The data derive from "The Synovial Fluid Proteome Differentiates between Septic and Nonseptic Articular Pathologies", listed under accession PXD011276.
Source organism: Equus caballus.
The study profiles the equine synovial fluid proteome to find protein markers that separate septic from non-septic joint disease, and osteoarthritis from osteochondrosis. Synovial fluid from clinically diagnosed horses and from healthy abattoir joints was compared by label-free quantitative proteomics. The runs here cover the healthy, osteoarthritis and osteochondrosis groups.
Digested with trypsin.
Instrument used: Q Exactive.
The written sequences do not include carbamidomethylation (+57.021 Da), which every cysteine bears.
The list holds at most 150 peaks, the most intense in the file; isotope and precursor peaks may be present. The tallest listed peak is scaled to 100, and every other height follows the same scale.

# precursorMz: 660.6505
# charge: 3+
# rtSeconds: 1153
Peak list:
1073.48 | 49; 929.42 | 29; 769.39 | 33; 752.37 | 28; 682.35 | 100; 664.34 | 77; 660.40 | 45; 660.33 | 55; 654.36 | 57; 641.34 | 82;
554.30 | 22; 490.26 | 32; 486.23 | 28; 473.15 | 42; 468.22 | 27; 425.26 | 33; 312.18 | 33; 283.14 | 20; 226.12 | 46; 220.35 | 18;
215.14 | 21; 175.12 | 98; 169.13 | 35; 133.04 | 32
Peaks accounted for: 133.04 = imm C(cam), 175.12 = y1, 226.12 = internal-PQ, 283.14 = b5-H2O 2+, 312.18 = y2, 425.26 = y3, 468.22 = b4-H2O, 486.23 = b4, 554.30 = y4, 641.34 = y5, 654.36 = a6, 664.34 = b6-H2O, 682.35 = b6, 752.37 = y6-NH3, 769.39 = y6, 929.42 = y7, 1073.48 = y9
Peptide: EEARPVPQGSCQSELHR 0.99
Modifications: only the fixed ones; Formula: C80H130N28O29S; Monoisotopic mass: 1978.9279 Da; Precursor error: +0.9 ppm; Explained intensity: 76%; Backbone bonds with an ion: 10 of 16